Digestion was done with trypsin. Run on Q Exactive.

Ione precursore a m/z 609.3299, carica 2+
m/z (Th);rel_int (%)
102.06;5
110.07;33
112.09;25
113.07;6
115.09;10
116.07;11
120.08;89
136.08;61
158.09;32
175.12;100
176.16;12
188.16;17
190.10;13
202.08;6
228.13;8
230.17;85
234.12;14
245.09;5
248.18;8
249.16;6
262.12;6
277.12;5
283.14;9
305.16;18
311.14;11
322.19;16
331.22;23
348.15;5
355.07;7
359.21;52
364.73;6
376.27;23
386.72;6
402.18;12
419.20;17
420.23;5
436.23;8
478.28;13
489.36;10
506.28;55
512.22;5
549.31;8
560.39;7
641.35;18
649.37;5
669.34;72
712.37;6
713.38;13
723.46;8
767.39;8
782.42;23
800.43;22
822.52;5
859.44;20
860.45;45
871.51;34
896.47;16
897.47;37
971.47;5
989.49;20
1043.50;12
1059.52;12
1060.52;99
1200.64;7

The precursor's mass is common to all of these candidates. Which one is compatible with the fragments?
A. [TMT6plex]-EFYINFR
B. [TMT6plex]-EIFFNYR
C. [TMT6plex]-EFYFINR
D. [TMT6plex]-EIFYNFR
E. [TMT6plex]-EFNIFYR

(A)
Matched fragment ions of the b and y series: 11 for A, 3 for B, 7 for C, 7 for D and 5 for E.

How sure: almost certain, 99%
Assigned peaks: 175.12 -> y(1), 120.08 -> Imm-F, 230.17 -> cleaved tag, 669.34 -> b(3), 136.08 -> Imm-Y, 506.28 -> b(2), 359.21 -> b(1), 158.09 -> y(1)-NH3, 112.09 -> Imm-R-NH3, 782.42 -> b(4), 331.22 -> a(1), 859.44 -> y(6), 305.16 -> y(2)-NH3, 641.35 -> a(3), 419.20 -> y(3)-NH3, 322.19 -> y(2), 896.47 -> b(5), 234.12 -> internal NF-CO, 478.28 -> a(2), 311.14 -> internal FY, 283.14 -> internal FY-CO, 549.31 -> y(4), 228.13 -> internal IN, 436.23 -> y(3), 262.12 -> internal NF, 712.37 -> y(5), 102.06 -> Imm-E